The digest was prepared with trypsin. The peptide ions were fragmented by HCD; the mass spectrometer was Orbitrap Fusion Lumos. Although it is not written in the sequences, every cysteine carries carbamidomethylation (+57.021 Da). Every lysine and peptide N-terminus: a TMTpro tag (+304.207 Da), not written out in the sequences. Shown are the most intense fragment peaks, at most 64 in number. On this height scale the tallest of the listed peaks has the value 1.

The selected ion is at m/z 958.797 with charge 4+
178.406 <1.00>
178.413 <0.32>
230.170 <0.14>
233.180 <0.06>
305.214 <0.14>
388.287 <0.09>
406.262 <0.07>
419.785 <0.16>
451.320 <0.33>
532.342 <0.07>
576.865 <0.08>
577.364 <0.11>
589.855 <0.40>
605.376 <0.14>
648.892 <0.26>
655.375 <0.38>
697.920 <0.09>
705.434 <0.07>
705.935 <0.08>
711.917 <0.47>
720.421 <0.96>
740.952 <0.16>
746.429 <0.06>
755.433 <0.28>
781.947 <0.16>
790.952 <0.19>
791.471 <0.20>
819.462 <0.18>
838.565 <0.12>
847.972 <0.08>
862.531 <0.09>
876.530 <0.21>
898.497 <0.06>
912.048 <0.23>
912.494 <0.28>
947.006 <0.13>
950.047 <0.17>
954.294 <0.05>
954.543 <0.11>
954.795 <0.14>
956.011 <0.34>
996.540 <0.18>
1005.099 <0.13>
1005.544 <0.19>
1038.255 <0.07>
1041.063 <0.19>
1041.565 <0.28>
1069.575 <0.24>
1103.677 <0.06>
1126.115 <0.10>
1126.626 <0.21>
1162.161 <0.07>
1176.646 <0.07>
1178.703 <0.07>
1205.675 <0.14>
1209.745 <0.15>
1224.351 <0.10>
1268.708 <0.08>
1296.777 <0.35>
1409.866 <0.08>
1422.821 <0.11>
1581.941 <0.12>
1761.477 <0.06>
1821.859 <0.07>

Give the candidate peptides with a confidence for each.
TKPQDMISAGGESVAGITAISGKPGDK
Estimated probability: 99%
Other contenders: n/a

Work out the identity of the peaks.
451.320 = y1, 720.421 = y4, 576.865 = y5++, 1209.745 = y6, 605.376 = y6++, 1296.777 = y7, 648.892 = y7++, 1409.866 = y8, 705.434 = y8++, 740.952 = y9++, 1581.941 = y10, 791.471 = y10++, 876.530 = y12++, 912.048 = y13++, 1005.099 = y15++, 1162.161 = y19++, 1205.675 = y20++, 406.262 = b1, 838.565 = b2, 419.785 = b2++, 532.342 = b4++, 1178.703 = b5, 589.855 = b5++, 655.375 = b6++, 1422.821 = b7, 711.917 = b7++, 755.433 = b8++, 790.952 = b9++, 819.462 = b10++, 847.972 = b11++, 912.494 = b12++, 956.011 = b13++, 1005.544 = b14++, 1041.063 = b15++, 1069.575 = b16++, 1126.115 = b17++, 1176.646 = b18++, 1268.708 = b20++, 1038.255 = b23+++, 746.429 = b8-H2O++, 781.947 = b9-H2O++, 947.006 = b13-H2O++, 996.540 = b14-H2O++, 954.294 = p-H2O++++, 954.543 = p-NH3++++, 577.364 = internal-SGK, 305.214 = intact tag, 705.935 = y8++ isotope, 954.795 = p-NH3++++ isotope, 1041.565 = b15++ isotope, 1126.626 = b17++ isotope

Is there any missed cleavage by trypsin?
None.

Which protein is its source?
Calpastatin (CAST, P20810), residues 101 to 127.